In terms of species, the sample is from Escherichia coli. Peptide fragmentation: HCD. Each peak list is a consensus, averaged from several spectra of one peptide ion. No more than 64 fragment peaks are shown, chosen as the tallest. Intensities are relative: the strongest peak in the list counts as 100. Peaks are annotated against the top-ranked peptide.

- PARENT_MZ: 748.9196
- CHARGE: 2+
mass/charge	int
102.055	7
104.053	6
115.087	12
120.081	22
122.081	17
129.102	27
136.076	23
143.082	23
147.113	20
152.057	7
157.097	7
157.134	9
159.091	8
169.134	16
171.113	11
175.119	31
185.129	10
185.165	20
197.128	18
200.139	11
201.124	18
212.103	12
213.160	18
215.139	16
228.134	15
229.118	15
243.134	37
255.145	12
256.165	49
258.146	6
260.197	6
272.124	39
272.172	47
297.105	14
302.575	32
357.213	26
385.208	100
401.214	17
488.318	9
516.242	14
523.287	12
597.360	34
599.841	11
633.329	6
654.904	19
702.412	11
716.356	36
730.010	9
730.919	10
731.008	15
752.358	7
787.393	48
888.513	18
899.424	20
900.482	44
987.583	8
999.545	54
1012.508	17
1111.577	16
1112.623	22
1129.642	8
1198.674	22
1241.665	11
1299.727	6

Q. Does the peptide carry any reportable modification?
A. Yes (carbamylation on the N-terminus).

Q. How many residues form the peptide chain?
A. The peptide has 13 residues.

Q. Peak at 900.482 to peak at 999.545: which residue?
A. The gap is 99.063, which matches valine (V), residue mass 99.068.

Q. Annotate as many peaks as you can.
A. 175.119: y(1) +R | 272.172: y(2) +P | 401.214: y(3) +E | 516.242: y(4) +D | 716.356: y(6) +SL | 787.393: y(7) +A | 900.482: y(8) +L | 999.545: y(9) +V | 1112.623: y(10) +I | 1241.665: y(11) +E | 143.082: b(1) +(+43.01)-V | 256.165: b(2) +L | 385.208: b(3) +E | 597.360: b(5) +IV | 255.145: y(2)-17 | 115.087: a(1) | 357.213: a(3) | 157.134: int LA-28 | 185.129: int LA | 185.165: int IV-28 | 201.124: int SL | 213.160: int IV | 215.139: int LE-28 | 229.118: int LD | 243.134: int LE | 102.055: imm E

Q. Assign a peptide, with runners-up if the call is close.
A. (+43.01)-VLEIVLASLDEPR
Estimated probability: 99%
Other contenders: none

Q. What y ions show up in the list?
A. y1, y2, y3, y4, y6, y7, y8, y9, y10 and y11.

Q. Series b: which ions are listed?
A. b1, b2, b3 and b5.

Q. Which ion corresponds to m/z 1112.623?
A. m/z 1112.623 is y(10): the last 10 residues (IVLASLDEPR), charge 1+.